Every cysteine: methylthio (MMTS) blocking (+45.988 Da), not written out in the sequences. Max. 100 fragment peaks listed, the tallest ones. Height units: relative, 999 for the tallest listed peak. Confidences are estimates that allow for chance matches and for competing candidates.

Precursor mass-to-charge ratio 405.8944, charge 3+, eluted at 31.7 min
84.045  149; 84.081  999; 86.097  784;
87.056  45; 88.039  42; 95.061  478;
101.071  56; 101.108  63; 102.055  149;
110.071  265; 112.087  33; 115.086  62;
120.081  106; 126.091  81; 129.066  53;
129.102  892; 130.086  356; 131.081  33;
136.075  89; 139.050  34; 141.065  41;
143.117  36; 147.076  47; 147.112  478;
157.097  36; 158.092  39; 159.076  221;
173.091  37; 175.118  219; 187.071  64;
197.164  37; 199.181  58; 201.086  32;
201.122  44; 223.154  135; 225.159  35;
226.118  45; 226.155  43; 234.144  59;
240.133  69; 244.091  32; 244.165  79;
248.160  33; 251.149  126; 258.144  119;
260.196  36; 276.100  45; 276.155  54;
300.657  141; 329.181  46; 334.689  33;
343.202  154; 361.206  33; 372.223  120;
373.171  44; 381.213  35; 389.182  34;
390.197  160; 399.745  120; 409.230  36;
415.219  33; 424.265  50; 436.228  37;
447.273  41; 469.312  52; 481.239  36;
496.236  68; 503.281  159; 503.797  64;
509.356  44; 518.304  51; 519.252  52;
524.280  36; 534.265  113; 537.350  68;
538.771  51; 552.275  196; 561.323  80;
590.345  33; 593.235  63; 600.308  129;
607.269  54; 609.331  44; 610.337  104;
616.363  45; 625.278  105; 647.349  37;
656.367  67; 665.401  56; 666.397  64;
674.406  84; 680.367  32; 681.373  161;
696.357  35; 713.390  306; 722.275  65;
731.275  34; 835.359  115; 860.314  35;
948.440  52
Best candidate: ARKEDLINEK (confidence 0.99)
PTMs: none | Molecular formula: C51H90N16O18 | Calculated mass: 1214.6619 Da | Cleavages seen: 5 of 9 | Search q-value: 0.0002 | Organism: Saccharomyces cerevisiae | Precursor neutral mass: 1214.661 Da | Stretches of unproven order: A1-D5
Fragment annotation: 84.081 immonium K-NH3, 129.102 y1-H2O, 86.097 immonium L/I, 147.112 y1, 130.086 y1-NH3, 713.390 b6, 390.197 y3, 503.281 y4, 84.045 immonium E-H2O, 102.055 immonium E, 300.657 b5^2+, 600.308 b5, 258.144 y2-H2O, 101.108 immonium K, 276.155 y2, 87.056 immonium N, 616.363 y5, 373.171 y3-NH3, 88.039 immonium D, 112.087 immonium R-NH3

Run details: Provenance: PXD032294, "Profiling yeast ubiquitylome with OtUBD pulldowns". Origin (species): Saccharomyces cerevisiae. Yeast grown in YPD to mid-log phase and lysed by cryogrinding with NEM. Lysate was native or urea-denatured, then pulled down with OtUBD or control resin and eluted with glycine pH 2.5. Proteins were MMTS-alkylated, trypsin-digested and analysed by LC-MS/MS on a Q Exactive. Sample conditions: material: whole cell lysate, affinity pulldown eluate; medium: YPD; time: mid-exponential phase. The digestion used trypsin. Run on Q Exactive.